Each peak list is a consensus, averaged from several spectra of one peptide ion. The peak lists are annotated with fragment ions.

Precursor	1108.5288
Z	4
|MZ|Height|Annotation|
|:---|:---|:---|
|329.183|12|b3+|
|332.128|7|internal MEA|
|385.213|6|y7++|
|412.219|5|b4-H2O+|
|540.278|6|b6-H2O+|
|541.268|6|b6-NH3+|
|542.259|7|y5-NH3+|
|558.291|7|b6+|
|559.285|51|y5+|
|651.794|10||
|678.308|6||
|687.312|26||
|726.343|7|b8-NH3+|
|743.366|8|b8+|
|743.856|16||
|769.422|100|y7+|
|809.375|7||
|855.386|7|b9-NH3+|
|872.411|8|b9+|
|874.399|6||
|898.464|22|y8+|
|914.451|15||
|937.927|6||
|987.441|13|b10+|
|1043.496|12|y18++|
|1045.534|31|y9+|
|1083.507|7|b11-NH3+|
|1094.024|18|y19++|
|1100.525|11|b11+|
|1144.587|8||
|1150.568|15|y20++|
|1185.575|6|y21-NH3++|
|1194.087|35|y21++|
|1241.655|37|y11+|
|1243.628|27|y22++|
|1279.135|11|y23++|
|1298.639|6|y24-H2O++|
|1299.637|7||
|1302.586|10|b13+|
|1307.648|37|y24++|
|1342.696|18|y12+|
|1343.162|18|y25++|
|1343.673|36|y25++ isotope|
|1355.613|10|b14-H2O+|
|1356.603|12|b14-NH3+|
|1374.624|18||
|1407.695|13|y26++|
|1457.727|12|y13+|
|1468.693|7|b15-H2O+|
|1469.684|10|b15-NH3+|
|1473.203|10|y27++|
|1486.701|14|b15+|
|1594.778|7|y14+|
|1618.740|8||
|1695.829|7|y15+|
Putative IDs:
1. LNTTGANAEDLSDALMEAGAVSITFQDTHDTPVFEPLPGETR | confident
Mods: none
Elemental formula: C190H296N50O70S
Calculated monoisotopic mass: 4430.0860 Da
Explained intensity: 84%

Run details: Sample species: Escherichia coli. Fragmentation | HCD.